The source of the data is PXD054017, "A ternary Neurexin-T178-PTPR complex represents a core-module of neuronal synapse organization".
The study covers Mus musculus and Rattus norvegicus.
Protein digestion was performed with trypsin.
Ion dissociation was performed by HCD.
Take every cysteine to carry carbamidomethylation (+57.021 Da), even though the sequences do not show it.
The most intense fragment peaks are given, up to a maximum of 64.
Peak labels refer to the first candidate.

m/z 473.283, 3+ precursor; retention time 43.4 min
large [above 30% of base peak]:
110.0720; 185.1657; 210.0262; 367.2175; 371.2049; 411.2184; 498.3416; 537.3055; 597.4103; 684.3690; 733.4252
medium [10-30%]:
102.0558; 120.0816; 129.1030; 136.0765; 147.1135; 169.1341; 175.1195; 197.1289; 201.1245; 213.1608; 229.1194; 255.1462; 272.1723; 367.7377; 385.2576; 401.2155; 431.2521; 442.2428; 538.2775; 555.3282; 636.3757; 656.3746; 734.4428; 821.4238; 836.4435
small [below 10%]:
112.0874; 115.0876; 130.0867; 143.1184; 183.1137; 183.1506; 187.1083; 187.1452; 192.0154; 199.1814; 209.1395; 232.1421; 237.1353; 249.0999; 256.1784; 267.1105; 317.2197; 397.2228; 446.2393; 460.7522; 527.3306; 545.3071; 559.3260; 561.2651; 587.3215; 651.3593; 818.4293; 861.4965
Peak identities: 175.12 (y1+) | 272.17 (y2+) | 385.26 (y3+) | 498.34 (y4+) | 597.41 (y5+) | 367.74 (y6++) | 256.18 (b2+) | 371.20 (b3+) | 442.24 (b4+) | 555.33 (b5+) | 684.37 (b6+) | 821.42 (b7+) | 411.22 (b7++) | 460.75 (b8++) | 255.15 (y2-NH3+) | 527.33 (a5+) | 656.37 (a6+) | 185.17 (int(VI-CO)) | 209.14 (int(HV-CO)) | 213.16 (int(VI)) | 237.14 (int(HV)) | 249.10 (int(EH-H2O)) | 267.11 (int(EH)) | 102.06 (immonium E) | 110.07 (immonium H) | 112.09 (immonium R-NH3)
Candidate sequences:
  RVN[Deamidated]AIEHVIIPR (very strong, 99%)
Chemical formula: C63H108N20O17
Intensity explained: 56%
Bond coverage: 10 of 11
Neutral mass: 1416.827 Da
Order taken from the database: R1-V2